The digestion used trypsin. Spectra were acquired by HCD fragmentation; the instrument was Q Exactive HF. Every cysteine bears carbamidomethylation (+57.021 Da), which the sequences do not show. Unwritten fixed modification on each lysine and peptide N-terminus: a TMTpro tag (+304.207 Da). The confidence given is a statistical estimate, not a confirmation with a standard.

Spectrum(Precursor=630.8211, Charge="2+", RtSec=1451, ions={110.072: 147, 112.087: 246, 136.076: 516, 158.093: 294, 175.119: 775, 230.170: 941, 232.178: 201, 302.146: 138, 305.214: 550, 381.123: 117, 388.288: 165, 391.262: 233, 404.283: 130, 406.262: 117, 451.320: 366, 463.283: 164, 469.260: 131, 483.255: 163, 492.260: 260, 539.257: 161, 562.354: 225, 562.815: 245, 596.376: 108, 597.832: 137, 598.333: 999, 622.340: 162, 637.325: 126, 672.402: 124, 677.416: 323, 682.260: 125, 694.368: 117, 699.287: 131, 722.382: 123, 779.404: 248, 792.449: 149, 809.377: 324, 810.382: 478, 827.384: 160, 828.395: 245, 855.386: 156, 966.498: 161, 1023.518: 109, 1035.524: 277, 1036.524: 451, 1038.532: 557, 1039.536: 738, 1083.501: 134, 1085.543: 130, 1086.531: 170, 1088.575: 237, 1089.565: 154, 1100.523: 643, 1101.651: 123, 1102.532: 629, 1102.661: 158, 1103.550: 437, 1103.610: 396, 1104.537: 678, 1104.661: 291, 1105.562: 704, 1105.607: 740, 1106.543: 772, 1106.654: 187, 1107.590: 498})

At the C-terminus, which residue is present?
Residue: arginine (R).

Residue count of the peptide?
The peptide is 9 residues long.

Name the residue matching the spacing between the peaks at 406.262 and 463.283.
The residue matching the gap of 57.021 is glycine (G), residue mass 57.021.

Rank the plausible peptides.
TGVCGYGSR
Assignment confidence: confident
Competing matches: none in contention

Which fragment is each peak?
imm. R-NH3 112.087
imm. Y 136.076
y1-NH3 158.093
y1 175.119
y3-NH3 302.146
intact tag 305.214
b1 406.262
b2 463.283
y5 539.257
b3 562.354
y6-NH3 682.260
y6 699.287
b4 722.382
b5 779.404

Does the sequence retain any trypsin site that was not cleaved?
None present.

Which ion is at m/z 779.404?
The signal at m/z 779.404 corresponds to b5, namely the first 5 residues (TGVCG), charge 1+.